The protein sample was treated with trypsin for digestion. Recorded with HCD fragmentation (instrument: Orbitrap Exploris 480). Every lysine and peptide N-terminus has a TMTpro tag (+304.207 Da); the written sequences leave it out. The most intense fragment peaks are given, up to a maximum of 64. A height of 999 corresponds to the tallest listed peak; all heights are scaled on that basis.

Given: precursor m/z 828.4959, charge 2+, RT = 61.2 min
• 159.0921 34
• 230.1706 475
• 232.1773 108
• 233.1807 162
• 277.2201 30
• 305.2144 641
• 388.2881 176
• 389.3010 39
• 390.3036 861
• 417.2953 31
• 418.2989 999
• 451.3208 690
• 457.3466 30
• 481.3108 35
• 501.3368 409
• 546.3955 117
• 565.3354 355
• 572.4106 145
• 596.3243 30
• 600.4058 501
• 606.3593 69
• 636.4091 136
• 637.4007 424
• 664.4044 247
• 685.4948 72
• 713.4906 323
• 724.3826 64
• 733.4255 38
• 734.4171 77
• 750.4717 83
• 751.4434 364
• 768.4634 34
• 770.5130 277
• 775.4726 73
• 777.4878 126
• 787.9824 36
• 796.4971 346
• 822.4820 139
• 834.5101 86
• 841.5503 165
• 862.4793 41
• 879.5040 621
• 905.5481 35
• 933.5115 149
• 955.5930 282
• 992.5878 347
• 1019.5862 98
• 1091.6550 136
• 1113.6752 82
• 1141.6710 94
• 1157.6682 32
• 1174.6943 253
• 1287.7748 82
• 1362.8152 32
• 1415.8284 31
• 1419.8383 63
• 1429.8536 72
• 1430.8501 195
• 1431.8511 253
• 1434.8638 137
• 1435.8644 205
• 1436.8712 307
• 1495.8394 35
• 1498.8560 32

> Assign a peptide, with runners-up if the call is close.
  IM[Oxidation]VLGANWK (99%)

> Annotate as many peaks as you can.
* 159.0921 = W immonium
* 305.2144 = whole tag
* 390.3036 = a_1+
* 418.2989 = b_1+
* 451.3208 = y_1+
* 501.3368 = b_2-CH4SO+
* 565.3354 = b_2+
* 600.4058 = b_3-CH4SO+
* 636.4091 = a_3+
* 637.4007 = y_2+
* 664.4044 = b_3+
* 713.4906 = b_4-CH4SO+
* 734.4171 = y_3-NH3+
* 751.4434 = y_3+
* 770.5130 = b_5-CH4SO+
* 777.4878 = b_4+
* 796.4971 = precursor-CH4SO++
* 822.4820 = y_4+
* 834.5101 = b_5+
* 841.5503 = b_6-CH4SO+
* 862.4793 = y_5-NH3+
* 879.5040 = y_5+
* 905.5481 = b_6+
* 955.5930 = b_7-CH4SO+
* 992.5878 = y_6+
* 1019.5862 = b_7+
* 1091.6550 = y_7+
* 1141.6710 = b_8-CH4SO+
* 1174.6943 = y_8-CH4SO+

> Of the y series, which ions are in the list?
y1, y2, y3, y4, y5, y6 and y7.

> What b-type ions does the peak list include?
b1, b2, b3, b4, b5, b6 and b7.